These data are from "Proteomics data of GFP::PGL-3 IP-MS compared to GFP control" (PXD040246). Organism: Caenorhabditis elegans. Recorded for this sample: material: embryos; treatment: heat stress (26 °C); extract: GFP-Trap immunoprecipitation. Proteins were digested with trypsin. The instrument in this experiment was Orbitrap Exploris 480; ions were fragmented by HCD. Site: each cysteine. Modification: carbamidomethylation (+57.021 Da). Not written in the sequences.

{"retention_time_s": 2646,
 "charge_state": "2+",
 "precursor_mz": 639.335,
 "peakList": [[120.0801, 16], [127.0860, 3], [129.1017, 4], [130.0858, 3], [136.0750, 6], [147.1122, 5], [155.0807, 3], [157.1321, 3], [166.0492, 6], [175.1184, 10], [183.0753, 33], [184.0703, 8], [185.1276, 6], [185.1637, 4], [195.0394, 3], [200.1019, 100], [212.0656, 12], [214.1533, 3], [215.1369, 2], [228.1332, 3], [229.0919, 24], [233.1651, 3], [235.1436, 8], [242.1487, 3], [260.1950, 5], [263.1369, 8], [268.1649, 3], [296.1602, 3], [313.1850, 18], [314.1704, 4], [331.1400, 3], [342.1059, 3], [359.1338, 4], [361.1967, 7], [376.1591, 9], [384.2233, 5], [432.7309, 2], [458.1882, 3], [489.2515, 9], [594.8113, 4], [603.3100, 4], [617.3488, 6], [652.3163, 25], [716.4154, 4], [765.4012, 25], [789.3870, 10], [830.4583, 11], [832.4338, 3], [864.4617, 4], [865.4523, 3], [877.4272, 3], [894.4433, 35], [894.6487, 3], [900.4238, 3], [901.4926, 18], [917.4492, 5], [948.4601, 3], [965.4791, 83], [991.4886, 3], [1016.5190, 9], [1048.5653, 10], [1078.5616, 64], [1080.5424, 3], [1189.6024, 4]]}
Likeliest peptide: AQIAELYQWR
Probability: 99%
Not ruled out: -
Bonds covered: 8 of 9
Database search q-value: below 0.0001
Protein: Intron-binding protein aquarius (emb-4, Q9U1Q7)
Position in protein: 1143-1152
Residues the ladder does not order: A1-Q2
Annotated peaks: 200.10 (b2), 965.48 (y7), 1078.56 (y8), 894.44 (y6), 183.08 (b2-NH3), 765.40 (y5), 652.32 (y4), 313.19 (b3), 175.12 (y1), 489.25 (y3), 361.20 (y2), 185.13 (int(IA)), 136.08 (Imm-Y), 384.22 (b4), 314.17 (int(IAE)), 1189.60 (y9-NH3), 594.81 (y9-H2O 2+), 214.15 (int(QI-CO)), 157.13 (int(IA-CO)), 242.15 (int(QI)), 296.16 (b3-NH3), 948.46 (y7-NH3)